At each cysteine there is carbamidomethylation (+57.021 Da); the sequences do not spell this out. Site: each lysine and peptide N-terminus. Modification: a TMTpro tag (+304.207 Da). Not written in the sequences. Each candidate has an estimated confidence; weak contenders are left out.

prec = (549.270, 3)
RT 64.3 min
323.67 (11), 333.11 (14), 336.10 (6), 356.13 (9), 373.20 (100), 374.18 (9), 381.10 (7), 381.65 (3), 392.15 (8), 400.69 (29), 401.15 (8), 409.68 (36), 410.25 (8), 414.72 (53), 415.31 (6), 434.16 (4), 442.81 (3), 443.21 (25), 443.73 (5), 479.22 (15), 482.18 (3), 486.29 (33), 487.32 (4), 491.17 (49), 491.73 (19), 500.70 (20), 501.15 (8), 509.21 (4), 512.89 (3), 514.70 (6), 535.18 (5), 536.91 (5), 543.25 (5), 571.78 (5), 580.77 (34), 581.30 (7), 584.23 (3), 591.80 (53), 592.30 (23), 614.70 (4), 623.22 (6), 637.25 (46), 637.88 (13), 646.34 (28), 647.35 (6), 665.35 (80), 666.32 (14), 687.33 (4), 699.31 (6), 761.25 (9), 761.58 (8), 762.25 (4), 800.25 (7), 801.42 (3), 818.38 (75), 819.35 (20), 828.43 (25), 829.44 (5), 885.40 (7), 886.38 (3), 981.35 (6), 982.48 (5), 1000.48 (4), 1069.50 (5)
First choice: SSWYGDCLPTR (prob. 99%)
Mods: only the fixed ones
Elemental formula: C66[13C]7H109N17[15N]2O22S
Calculated mass: 1644.7891 Da
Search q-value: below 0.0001
Protein's organism: Streptomyces formicae
Observed mass: 1644.788 Da
Order not fixed by the main ion series: P9-R11
Fragment annotation:
323.67 → y5++
356.13 → y3-NH3
373.20 → y3
374.18 → y3 iso1
381.10 → y6++
392.15 → b1
400.69 → y7-H2O++
409.68 → y7++
414.72 → b4++
443.21 → b5++
479.22 → b2
486.29 → y4
487.32 → y4 iso1
491.17 → y8++
500.70 → b6++
571.78 → b7-H2O++
580.77 → b7++
584.23 → y9++
637.25 → b8++
646.34 → y5
665.35 → b3
666.32 → b3 iso1
761.25 → y6
818.38 → y7
819.35 → y7 iso1
828.43 → b4
829.44 → b4 iso1
885.40 → b5
886.38 → b5 iso1
981.35 → y8
1000.48 → b6

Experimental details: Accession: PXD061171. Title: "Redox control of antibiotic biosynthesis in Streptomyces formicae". The analysed material came from Streptomyces formicae. Sample details: material: whole-cell biomass; medium: SFM agar; time: 5 days growth. Cleavage enzyme: trypsin. Setup: Orbitrap Eclipse, CID. Low-resolution MS/MS; allow 0.5 m/z on fragment masses.